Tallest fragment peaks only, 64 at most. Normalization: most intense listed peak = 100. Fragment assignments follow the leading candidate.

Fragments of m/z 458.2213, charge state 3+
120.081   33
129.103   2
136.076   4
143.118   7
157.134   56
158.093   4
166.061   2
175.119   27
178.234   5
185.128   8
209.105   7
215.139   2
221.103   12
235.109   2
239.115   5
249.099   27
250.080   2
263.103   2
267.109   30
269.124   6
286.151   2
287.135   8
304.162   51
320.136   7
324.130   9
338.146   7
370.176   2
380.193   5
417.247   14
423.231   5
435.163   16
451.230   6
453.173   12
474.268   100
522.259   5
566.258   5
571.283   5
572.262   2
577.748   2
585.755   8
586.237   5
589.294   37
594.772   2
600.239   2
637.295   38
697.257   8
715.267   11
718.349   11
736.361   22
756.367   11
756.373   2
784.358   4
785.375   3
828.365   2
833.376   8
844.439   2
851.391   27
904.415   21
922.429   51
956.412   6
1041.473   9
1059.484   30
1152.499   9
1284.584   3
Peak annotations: 120.081 Imm-F, 157.134 a2, 158.093 y1-NH3, 175.119 y1, 185.128 b2, 209.105 internal HA, 235.109 internal DF-CO, 239.115 internal EH-CO, 249.099 internal EH-H2O, 263.103 internal DF, 267.109 internal EH, 286.151 y2-H2O, 287.135 y2-NH3, 304.162 y2, 320.136 internal EHA-H2O, 324.130 internal HAD, 338.146 internal EHA, 380.193 internal IEH, 417.247 y3, 451.230 b4, 453.173 internal EHAD, 474.268 y4, 571.283 y5-H2O, 572.262 y5-NH3, 589.294 y5, 594.772 y10²⁺, 637.295 b6, 718.349 y6-H2O, 736.361 y6, 756.367 a7, 784.358 b7, 833.376 y7-H2O, 851.391 y7, 904.415 y8-H2O, 922.429 y8, 956.412 b9, 1041.473 y9-H2O, 1059.484 y9, 1284.584 y11-NH3
Candidates: {"AIEHADFDGIER": "high, 99%"}
Formula: C59H89N17O21; Precursor error: +0.1 ppm; Bond coverage: 10 of 11; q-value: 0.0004; Observed mass: 1371.642 Da; Cleavage: one end was not made by the enzyme; Residues whose order the peaks leave open: A1-I2

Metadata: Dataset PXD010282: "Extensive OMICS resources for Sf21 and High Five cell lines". Species listed for the study: Spodoptera frugiperda and Trichoplusia ni. Recorded for this sample: strain: High Five; material: cells; extract: tryptic peptides, high pH reversed-phase prefractionated; method: MaxQuant Andromeda peak list, HCD FTMS. Digestion protease: trypsin. These are deconvoluted peaks, so an ion of higher charge, the precursor included, can appear at its 1+ m/z.